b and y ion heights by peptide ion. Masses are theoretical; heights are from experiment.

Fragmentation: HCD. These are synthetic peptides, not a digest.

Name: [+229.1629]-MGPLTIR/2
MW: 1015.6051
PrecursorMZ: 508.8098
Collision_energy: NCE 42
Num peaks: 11
175.119 100 y1+
288.203 10 y2+
361.211 29 b1+
389.251 5 y3+
418.232 63 b2+
502.335 2 y4+
515.285 7 b3+
599.388 8 y5+
628.369 44 b4+
656.409 22 y6+
729.417 30 b5+

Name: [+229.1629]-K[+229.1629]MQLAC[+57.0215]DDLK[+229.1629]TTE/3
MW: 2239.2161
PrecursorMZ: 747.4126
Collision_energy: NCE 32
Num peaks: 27
148.060 4 y1+
249.108 5 y2+
294.218 16 b1++
359.738 16 b2++
423.767 94 b3++
480.309 70 b4++
515.828 55 b5++
587.428 10 b1+
595.843 21 b6++
653.357 48 b7++
707.414 26 y4+
710.870 100 b8++
718.469 5 b2+
767.412 15 b9++
820.498 34 y5+
846.527 8 b3+
935.525 23 y6+
946.041 5 b10++
959.611 5 b4+
1030.648 7 b5+
1050.552 13 y7+
1210.582 18 y8+
1281.619 15 y9+
1305.706 3 b7+
1394.703 5 y10+
1420.733 7 b8+
1653.802 2 y12+

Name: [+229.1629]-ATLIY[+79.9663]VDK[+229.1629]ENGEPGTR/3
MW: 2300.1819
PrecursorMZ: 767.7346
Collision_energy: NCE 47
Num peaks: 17
175.119 39 y1+
276.167 5 y2+
301.207 44 b1+
333.188 4 y3+
402.255 55 b2+
430.241 100 y4+
515.339 49 b3+
559.283 2 y5+
608.828 5 y9++
616.305 7 y6+
628.423 28 b4+
730.348 11 y7+
859.390 4 y8+
871.453 5 b5+
1085.548 3 b7+
1216.648 2 y9+
1331.675 2 y10+

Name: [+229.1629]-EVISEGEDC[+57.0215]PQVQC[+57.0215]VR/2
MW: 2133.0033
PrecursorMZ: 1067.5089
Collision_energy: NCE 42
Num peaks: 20
175.119 18 y1+
274.187 5 y2+
359.213 100 b1+
434.218 6 y3+
458.281 56 b2+
562.277 7 y4+
571.365 23 b3+
658.397 11 b4+
661.345 4 y5+
787.440 8 b5+
789.404 1 y6+
844.461 4 b6+
886.456 11 y7+
973.504 3 b7+
1046.487 25 y8+
1088.531 9 b8+
1161.514 3 y9+
1248.562 3 b9+
1347.578 4 y11+
1563.653 2 y13+

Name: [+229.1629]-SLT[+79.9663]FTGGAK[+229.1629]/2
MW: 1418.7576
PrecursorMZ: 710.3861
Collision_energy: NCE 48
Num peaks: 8
317.202 100 b1+
376.276 46 y1+
430.286 25 b2+
447.313 16 y2+
504.334 17 y3+
561.356 24 y4+
662.403 15 y5+
809.472 5 y6+